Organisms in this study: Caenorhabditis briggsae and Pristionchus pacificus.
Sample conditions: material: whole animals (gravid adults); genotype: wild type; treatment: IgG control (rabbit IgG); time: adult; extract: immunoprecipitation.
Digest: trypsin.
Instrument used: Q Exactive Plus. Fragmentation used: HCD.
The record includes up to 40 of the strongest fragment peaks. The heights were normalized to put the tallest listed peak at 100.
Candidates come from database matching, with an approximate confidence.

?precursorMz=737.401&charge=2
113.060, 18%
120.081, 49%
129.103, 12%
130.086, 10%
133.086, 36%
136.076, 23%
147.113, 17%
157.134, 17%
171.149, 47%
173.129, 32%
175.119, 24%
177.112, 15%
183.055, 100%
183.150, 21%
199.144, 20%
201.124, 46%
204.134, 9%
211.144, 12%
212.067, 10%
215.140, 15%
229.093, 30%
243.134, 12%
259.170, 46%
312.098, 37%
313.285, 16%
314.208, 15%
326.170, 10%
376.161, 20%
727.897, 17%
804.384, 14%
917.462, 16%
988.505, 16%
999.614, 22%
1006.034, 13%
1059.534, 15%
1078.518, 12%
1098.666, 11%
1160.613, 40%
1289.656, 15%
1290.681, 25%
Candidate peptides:
- SLLTAALDWLADGK (prob. 0.99)
Modifications: none; Chemical formula: C67H108N16O21; Calculated monoisotopic mass: 1472.7875 Da; Backbone bonds with an ion: 8 of 13; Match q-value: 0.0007; Source protein: Vinculin (WBGene00276993, A0A2A6BYP4); Position in protein: 337-350; Organism: Pristionchus pacificus
Peak annotations:
113.060, 18% = unknown
120.081, 49% = unknown
129.103, 12% = y1-H2O
130.086, 10% = y1-NH3
133.086, 36% = unknown
136.076, 23% = unknown
147.113, 17% = y1
157.134, 17% = unknown
171.149, 47% = unknown
173.129, 32% = a2
175.119, 24% = unknown
177.112, 15% = unknown
183.055, 100% = unknown
183.150, 21% = unknown
199.144, 20% = unknown
201.124, 46% = b2
204.134, 9% = y2
211.144, 12% = unknown
212.067, 10% = unknown
215.140, 15% = unknown
229.093, 30% = unknown
243.134, 12% = unknown
259.170, 46% = unknown
312.098, 37% = unknown
313.285, 16% = unknown
314.208, 15% = b3
326.170, 10% = unknown
376.161, 20% = unknown
727.897, 17% = unknown
804.384, 14% = y7
917.462, 16% = y8
988.505, 16% = y9
999.614, 22% = unknown
1006.034, 13% = unknown
1059.534, 15% = y10
1078.518, 12% = unknown
1098.666, 11% = unknown
1160.613, 40% = y11
1289.656, 15% = unknown
1290.681, 25% = unknown